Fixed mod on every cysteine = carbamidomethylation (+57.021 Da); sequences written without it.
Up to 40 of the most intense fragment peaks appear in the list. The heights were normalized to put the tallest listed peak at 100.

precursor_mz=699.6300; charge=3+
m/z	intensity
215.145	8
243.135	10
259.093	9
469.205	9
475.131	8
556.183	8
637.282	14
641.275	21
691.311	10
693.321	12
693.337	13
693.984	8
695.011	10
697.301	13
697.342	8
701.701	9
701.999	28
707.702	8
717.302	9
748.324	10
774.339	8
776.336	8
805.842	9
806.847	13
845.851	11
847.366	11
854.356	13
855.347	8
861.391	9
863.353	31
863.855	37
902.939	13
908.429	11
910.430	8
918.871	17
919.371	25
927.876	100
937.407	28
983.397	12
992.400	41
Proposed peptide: IEEDDDVMNVYHTMKEE
Match probability: 0.99
Chemical formula: C87H133N21O35S2
Monoisotopic mass: 2095.8714 Da
Precursor mass error: -1.6 ppm
Explained intensity: 63%
Backbone bonds with an ion: 9 of 16
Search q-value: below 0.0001
Measured neutral mass: 2095.868 Da
Stretches of unproven order: D6-V7, M8-V10, T13-E17
Fragment assignments:
| m/z | ion |
|---|---|
| 243.135 | b2 |
| 259.093 | y2-H2O |
| 469.205 | y7++ |
| 475.131 | EDDD internal |
| 637.282 | y5 |
| 641.275 | y10++ |
| 748.324 | y12++ |
| 774.339 | y6 |
| 805.842 | y13++ |
| 854.356 | y14-H2O++ |
| 863.353 | y14++ |
| 863.855 | y14++ 13C |
| 918.871 | y15-H2O++ |
| 919.371 | y15-NH3++ |
| 927.876 | y15++ |
| 937.407 | y7 |
| 983.397 | y16-H2O++ |
| 992.400 | y16++ |

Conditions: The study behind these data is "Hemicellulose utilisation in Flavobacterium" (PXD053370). The sample was obtained from Flavobacterium sp. F52. Recorded for this sample: strain: DSM2064 (UW101); material: whole cells; medium: minimal A medium with xyloglucan. The protein sample was treated with trypsin for digestion. Note that the instrument was Orbitrap Fusion.